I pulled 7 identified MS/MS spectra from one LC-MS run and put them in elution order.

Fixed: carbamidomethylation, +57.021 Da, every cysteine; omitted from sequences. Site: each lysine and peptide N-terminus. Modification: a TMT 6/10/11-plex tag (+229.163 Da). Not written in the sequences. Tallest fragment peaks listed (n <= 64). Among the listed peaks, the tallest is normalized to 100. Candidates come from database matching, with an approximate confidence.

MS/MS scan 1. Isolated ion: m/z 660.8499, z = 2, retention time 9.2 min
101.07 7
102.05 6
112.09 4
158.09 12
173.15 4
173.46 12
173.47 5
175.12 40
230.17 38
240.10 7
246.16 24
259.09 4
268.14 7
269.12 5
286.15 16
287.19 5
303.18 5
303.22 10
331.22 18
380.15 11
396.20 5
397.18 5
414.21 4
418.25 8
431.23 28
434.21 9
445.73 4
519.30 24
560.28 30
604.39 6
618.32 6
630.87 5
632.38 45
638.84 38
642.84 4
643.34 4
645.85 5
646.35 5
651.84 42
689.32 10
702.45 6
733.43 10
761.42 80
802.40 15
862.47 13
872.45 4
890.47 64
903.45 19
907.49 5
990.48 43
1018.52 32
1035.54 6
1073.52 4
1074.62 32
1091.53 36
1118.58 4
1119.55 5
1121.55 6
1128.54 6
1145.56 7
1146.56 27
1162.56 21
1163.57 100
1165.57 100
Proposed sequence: TSTLEEQQR
Reliability: 0.99
Modifications: only the fixed ones; Error: -2.4 ppm; Cleavages seen: 8 of 8; From protein: Glucosidase 2 subunit beta (CTHT_0046400, G0S9M2); Residues: 411-419; Species: Chaetomium thermophilum
Matched peaks:
101.07: imm. Q
102.05: imm. E
112.09: imm. R-NH3
158.09: y1-NH3
175.12: y1
230.17: intact tag
259.09: EE internal
286.15: y2-NH3
303.18: y2
303.22: a1
331.22: b1
414.21: y3-NH3
418.25: b2
431.23: y3
519.30: b3
560.28: y4
604.39: a4
632.38: b4
651.84: parent-H2O^2
689.32: y5
733.43: a5
761.42: b5
802.40: y6
862.47: a6
872.45: b6-H2O
890.47: b6
903.45: y7
990.48: y8
1018.52: b7

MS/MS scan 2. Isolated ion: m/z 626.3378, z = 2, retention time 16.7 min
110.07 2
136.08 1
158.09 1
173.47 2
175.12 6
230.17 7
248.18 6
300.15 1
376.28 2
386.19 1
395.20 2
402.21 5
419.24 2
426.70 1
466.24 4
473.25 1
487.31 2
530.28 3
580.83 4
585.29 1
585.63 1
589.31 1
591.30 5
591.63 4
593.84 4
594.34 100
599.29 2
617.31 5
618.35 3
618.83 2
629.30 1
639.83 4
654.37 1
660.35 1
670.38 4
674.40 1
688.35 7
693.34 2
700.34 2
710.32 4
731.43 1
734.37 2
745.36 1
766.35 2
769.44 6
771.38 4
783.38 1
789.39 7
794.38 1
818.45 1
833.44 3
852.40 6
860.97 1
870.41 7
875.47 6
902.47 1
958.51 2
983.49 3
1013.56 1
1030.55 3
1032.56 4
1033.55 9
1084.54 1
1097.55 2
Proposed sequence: M[Oxidation]GGSGVVPFR
Reliability: 0.90
Modifications: oxidation on M1; Error: -2.7 ppm; Cleavages seen: 6 of 9; From protein: Putative asparagine-rich protein (CTHT_0028470, G0S7Q7); Residues: 419-428; Species: Chaetomium thermophilum
Matched peaks:
158.09: y1-NH3
175.12: y1
230.17: intact tag
402.21: y3-NH3
419.24: y3
594.34: parent-CH4SO^2
670.38: b6-CH4SO
674.40: y6
734.37: b6
769.44: b7-CH4SO
818.45: y8
833.44: b7
875.47: y9
1013.56: b9-CH4SO

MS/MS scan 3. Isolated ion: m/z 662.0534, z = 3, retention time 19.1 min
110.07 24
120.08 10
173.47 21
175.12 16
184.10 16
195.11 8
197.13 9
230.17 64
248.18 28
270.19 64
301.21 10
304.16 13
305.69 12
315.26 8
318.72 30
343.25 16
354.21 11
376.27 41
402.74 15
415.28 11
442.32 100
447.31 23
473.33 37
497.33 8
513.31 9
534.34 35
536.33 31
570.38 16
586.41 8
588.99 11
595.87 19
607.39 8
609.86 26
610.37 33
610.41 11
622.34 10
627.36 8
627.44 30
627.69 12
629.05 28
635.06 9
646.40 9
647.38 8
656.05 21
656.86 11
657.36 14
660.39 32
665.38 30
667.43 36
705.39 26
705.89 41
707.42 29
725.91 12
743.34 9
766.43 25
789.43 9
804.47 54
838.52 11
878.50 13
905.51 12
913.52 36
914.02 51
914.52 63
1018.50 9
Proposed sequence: IKEGANFTMSAK
Reliability: 0.99
Modifications: only the fixed ones; Error: -2.4 ppm; Cleavages seen: 8 of 11; From protein: Rho GDP-dissociation inhibitor-like protein (CTHT_0036910, G0S7N0); Residues: 122-133; Species: Chaetomium thermophilum
Matched peaks:
120.08: imm. F
230.17: intact tag
315.26: a1
343.25: b1
376.27: y1
415.28: b3^2
447.31: y2
534.34: y3
536.33: b6^2
609.86: b7^2
610.37: b7^2 M+1
656.05: parent-H2O^3
660.39: b8^2
665.38: y4
725.91: b9^2
766.43: y5

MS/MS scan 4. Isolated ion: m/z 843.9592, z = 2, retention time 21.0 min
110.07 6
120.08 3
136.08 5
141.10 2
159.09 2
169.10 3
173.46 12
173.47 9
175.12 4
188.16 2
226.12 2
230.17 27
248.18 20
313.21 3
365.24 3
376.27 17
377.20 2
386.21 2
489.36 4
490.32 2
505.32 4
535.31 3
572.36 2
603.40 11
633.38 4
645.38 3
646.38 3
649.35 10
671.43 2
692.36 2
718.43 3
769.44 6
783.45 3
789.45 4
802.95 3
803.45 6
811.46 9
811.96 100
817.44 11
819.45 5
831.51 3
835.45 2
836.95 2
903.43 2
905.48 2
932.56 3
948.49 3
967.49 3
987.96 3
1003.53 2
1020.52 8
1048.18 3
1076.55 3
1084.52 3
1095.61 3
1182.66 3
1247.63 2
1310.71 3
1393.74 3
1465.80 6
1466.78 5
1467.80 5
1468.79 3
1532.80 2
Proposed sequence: M[Oxidation]QSYTLDLNK
Reliability: 0.99
Modifications: oxidation on M1; Error: -1.5 ppm; Cleavages seen: 9 of 9; From protein: Succinate dehydrogenase [ubiquinone] iron-sulfur subunit, mitochondrial (CTHT_0054850, G0SBU7); Residues: 74-83; Species: Chaetomium thermophilum
Matched peaks:
136.08: imm. Y
230.17: intact tag
376.27: y1
377.20: b1
490.32: y2
603.40: y3
718.43: y4
811.96: parent-CH4SO^2
831.51: y5
835.45: parent-NH3^2
932.56: y6
1020.52: b7-CH4SO
1084.52: b7
1095.61: y7
1182.66: y8
1310.71: y9

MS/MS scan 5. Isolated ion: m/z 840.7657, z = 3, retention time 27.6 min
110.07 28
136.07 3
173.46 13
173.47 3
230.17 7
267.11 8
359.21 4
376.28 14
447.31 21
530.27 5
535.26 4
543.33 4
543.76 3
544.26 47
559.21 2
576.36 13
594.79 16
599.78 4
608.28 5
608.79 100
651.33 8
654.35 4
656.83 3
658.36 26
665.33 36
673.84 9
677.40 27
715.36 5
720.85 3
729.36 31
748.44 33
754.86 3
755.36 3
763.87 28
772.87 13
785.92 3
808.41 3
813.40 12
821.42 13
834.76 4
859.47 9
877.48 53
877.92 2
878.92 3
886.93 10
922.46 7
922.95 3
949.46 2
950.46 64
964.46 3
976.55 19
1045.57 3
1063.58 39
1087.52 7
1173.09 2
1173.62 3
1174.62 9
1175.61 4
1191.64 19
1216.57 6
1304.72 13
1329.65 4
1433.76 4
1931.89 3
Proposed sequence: ELADYEHELQSVEATEAK
Reliability: 0.99
Modifications: only the fixed ones; Error: -1.8 ppm; Cleavages seen: 16 of 17; From protein: N-acetyltransferase-like protein (CTHT_0064840, G0SG30); Residues: 24-41; Species: Chaetomium thermophilum
Matched peaks:
110.07: imm. H
136.07: imm. Y
230.17: intact tag
267.11: EH internal
359.21: b1
376.28: y1
447.31: y2
535.26: b7-H2O^2
543.33: b3
544.26: b7^2
559.21: YEHE internal
576.36: y3
599.78: b8-H2O^2
608.79: b8^2
658.36: b4
665.33: b9^2
677.40: y4
720.85: b10-NH3^2
729.36: b10^2
748.44: y5
763.87: b11-H2O^2
772.87: b11^2
785.92: y12^2
813.40: b12-H2O^2
821.42: b5
834.76: parent-H2O^3
859.47: y6-H2O
877.48: y6
877.92: b13-H2O^2
886.93: b13^2
950.46: b6
964.46: b15-NH3^2
976.55: y7
1045.57: y8-H2O
1063.58: y8
1087.52: b7
1173.62: y9-H2O
1174.62: y9-NH3
1191.64: y9
1216.57: b8
1304.72: y10
1329.65: b9
1433.76: y11

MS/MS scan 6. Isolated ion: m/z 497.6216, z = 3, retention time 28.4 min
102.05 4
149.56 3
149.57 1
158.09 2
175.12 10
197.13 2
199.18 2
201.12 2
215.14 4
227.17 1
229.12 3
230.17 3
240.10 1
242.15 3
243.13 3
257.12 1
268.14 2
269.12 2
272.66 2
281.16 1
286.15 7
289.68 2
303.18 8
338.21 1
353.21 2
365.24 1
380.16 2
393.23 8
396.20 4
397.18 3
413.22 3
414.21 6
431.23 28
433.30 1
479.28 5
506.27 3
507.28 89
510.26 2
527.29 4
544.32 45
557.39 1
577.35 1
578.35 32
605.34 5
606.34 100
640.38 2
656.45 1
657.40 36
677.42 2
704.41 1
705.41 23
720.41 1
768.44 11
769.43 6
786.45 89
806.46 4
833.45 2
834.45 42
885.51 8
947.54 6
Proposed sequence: YNVVEILQQR
Reliability: 0.99
Modifications: only the fixed ones; Error: -1.7 ppm; Cleavages seen: 9 of 9; From protein: Plasma membrane ATPase (CTHT_0008510, G0S027); Residues: 613-622; Species: Chaetomium thermophilum
Matched peaks:
102.05: imm. E
158.09: y1-NH3
175.12: y1
199.18: IL-CO internal
201.12: VE-CO internal
215.14: EI-CO internal
227.17: IL internal
229.12: VE internal
230.17: intact tag
242.15: LQ internal
243.13: EI internal
257.12: QQ internal
272.66: y4^2
286.15: y2-NH3
303.18: y2
365.24: a1
393.23: b1
413.22: y3-H2O
414.21: y3-NH3
431.23: y3
479.28: a2
507.28: b2
527.29: y4-NH3
544.32: y4
578.35: a3
606.34: b3
640.38: y5-NH3
657.40: y5
677.42: a4
705.41: b4
768.44: y6-H2O
786.45: y6
806.46: a5
834.45: b5
885.51: y7
947.54: b6

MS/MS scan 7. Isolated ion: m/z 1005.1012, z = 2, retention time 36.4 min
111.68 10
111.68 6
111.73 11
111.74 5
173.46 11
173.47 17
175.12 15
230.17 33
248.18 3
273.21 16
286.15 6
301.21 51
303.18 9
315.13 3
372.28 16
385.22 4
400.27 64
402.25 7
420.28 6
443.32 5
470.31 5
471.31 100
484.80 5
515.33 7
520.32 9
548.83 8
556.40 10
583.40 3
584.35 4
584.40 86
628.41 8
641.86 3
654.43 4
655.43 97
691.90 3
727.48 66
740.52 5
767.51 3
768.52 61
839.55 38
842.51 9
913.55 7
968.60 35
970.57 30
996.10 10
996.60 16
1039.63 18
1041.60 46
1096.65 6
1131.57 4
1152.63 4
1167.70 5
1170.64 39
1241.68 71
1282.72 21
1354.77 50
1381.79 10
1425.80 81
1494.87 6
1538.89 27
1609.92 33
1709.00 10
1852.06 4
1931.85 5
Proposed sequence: AVAIALAEAGADVLLVQR
Reliability: 0.99
Modifications: only the fixed ones; Error: -0.3 ppm; Cleavages seen: 17 of 17; From protein: 2-deoxy-D-gluconate 3-dehydrogenase-like protein (CTHT_0011470, G0S0W4); Residues: 30-47; Species: Chaetomium thermophilum
Matched peaks:
175.12: y1
230.17: intact tag
273.21: a1
286.15: y2-NH3
301.21: b1
303.18: y2
315.13: AGAD internal
372.28: a2
385.22: y3-NH3
400.27: b2
402.25: y3
443.32: a3
471.31: b3
515.33: y4
556.40: a4
584.40: b4
628.41: y5
655.43: b5
727.48: y6
740.52: a6
768.52: b6
839.55: b7
842.51: y7
913.55: y8
968.60: b8
970.57: y9
996.10: parent-H2O^2
996.60: parent-H2O^2 M+1
1039.63: b9
1041.60: y10
1096.65: b10
1152.63: y11-H2O
1167.70: b11
1170.64: y11
1241.68: y12
1282.72: b12
1354.77: y13
1381.79: b13
1425.80: y14
1494.87: b14
1538.89: y15
1609.92: y16
1709.00: y17

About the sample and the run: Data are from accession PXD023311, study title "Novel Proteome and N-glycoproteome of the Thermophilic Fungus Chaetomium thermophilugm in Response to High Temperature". The biological material was derived from Thermochaetoides thermophila. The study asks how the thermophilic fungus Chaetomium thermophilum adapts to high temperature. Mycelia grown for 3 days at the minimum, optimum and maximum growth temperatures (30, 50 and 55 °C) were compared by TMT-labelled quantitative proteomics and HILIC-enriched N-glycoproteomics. The sample: strain: CGMCC 3.17990; material: mycelium; medium: CCM medium; time: 3 days growth; temperature: 30, 50 and 55 °C mixed in one TMT set; fraction: 1. Proteolysis was carried out with trypsin. Spectra were acquired by HCD fragmentation; the instrument was Q Exactive Plus.